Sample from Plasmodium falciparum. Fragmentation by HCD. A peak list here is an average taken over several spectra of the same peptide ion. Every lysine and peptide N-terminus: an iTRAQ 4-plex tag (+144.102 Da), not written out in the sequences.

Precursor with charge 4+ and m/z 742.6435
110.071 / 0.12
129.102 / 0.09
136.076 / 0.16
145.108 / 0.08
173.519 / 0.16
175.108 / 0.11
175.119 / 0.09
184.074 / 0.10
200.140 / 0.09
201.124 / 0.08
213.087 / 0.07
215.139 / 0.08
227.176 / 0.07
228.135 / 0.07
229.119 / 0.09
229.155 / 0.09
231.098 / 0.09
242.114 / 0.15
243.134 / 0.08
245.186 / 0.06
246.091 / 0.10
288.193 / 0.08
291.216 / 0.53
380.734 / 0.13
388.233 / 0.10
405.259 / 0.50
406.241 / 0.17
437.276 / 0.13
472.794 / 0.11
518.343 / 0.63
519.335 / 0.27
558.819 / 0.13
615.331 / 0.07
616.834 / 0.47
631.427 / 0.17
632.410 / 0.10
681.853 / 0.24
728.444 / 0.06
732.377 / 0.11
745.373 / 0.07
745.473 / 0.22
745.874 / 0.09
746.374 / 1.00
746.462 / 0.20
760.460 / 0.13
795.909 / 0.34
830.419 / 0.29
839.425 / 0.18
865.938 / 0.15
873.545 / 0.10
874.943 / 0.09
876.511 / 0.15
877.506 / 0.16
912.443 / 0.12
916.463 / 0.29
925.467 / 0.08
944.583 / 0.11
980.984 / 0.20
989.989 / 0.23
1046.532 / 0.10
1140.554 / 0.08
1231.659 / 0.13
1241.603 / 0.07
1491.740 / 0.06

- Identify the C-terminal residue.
  The residue is lysine (K).

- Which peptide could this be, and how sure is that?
  1) RLFAQLAGDDMEVSATELMNILNK (99%)

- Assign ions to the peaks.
  291.216 is y1; 405.259 is y2; 518.343 is y3; 631.427 is y4; 745.473 is y5; 876.511 is y6; 760.460 is b5; 380.734 is b5^2; 873.545 is b6; 437.276 is b6^2; 944.583 is b7; 472.794 is b7^2; 558.819 is b9^2; 1231.659 is b10; 681.853 is b11^2; 1491.740 is b12; 746.374 is b12^2; 795.909 is b13^2; 839.425 is b14^2; 874.943 is b15^2; 925.467 is b16^2; 989.989 is b17^2; 1046.532 is b18^2; 388.233 is y2-17; 728.444 is y5-17; 830.419 is b14-18^2; 865.938 is b15-18^2; 916.463 is b16-18^2; 980.984 is b17-18^2; 200.140 is internal NI-28; 201.124 is internal EV-28; 213.087 is internal TE-18; 215.139 is internal EL-28; 227.176 is internal IL; 228.135 is internal NI; 229.119 is internal EV; 231.098 is internal TE; 243.134 is internal EL; 246.091 is internal MN; 145.108 is intact tag; 877.506 is y6 iso1

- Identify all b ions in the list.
  b5, b6, b7, b9, b10, b11, b12, b13, b14, b15, b16, b17 and b18.

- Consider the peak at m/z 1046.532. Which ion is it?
  m/z 1046.532 corresponds to b18^2, i.e. the first 18 residues (RLFAQLAGDDMEVSATEL), charge 2+.

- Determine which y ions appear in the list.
  y1, y2, y3, y4, y5 and y6.